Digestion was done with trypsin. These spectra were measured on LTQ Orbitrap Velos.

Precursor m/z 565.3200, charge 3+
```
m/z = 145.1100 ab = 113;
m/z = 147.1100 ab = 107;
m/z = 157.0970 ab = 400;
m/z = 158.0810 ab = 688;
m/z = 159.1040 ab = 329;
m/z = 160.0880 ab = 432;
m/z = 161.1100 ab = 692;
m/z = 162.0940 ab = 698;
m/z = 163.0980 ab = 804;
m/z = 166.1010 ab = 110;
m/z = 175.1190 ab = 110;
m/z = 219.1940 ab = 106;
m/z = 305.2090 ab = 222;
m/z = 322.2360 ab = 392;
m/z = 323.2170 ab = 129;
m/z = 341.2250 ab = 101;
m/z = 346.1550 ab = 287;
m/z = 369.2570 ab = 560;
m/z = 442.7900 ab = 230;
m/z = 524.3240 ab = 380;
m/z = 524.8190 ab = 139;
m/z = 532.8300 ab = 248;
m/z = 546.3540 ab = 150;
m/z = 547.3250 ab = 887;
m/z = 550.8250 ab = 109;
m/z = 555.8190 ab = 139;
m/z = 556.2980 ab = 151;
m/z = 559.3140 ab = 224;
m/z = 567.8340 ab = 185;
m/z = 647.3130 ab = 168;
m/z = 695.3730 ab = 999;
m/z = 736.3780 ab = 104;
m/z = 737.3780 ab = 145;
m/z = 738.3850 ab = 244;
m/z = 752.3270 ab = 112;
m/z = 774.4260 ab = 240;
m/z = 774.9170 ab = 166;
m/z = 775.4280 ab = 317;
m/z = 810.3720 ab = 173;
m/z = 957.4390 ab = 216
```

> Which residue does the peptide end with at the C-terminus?
Residue: arginine (R).

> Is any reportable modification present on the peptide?
Yes, specifically an iTRAQ 8-plex tag on the N-terminus and an iTRAQ 8-plex tag on K1.

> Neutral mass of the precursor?
(m/z − 1.00728) × 3 = 1692.938 Da.

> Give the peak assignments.
175.1190,y1 +R
647.3130,y6
810.3720,y7 +Y
957.4390,y8 +F
369.2570,b1++ +(itraq8)-K(itraq8)
442.7900,b2++ +F
524.3240,b3++ +Y
567.8340,b4++ +S
559.3140,precursor-H2O+++
305.2090,tag ion

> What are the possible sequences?
(itraq8)-K(itraq8)FYSPSNSR [98%]

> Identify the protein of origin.
Peptidase M16C associated domain-containing protein (PHATRDRAFT_232, B7FSD7), residues 207 to 215.